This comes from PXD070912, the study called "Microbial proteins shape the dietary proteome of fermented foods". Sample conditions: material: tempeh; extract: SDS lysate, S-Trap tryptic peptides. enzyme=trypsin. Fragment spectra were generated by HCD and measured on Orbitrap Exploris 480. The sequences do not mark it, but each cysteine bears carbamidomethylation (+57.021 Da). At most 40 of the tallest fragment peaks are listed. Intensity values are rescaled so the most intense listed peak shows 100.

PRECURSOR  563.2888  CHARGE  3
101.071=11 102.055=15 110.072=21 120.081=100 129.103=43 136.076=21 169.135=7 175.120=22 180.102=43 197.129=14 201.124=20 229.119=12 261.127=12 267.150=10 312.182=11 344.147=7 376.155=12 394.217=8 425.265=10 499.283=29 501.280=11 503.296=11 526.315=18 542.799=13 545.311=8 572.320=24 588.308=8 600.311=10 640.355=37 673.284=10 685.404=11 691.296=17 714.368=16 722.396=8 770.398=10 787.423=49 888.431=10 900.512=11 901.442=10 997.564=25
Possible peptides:
  LM[Oxidation]DLDSPLFNTLHR - 0.99
Elemental formula: C74H118N20O23S
Theoretical neutral mass: 1686.8399 Da
Precursor mass error: +2.7 ppm
Cleavages seen: 12 of 13
Precursor neutral mass: 1686.845 Da
Order not fixed by the main ion series: L1-M2
Peak assignments: [(110.072, "imm(H)"), (120.081, "imm(F)"), (175.120, "y1"), (197.129, "b2-CH4SO"), (201.124, "internal-DL-CO"), (229.119, "internal-DL"), (261.127, "b2"), (312.182, "y2"), (344.147, "internal-DLD"), (376.155, "b3"), (394.217, "y6^2"), (425.265, "y3"), (499.283, "y8^2"), (526.315, "y4"), (542.799, "y9^2"), (600.311, "y10^2"), (640.355, "y5"), (673.284, "b6-H2O"), (691.296, "b6"), (714.368, "y12^2"), (770.398, "y6-NH3"), (787.423, "y6"), (900.512, "y7"), (901.442, "b8"), (997.564, "y8")]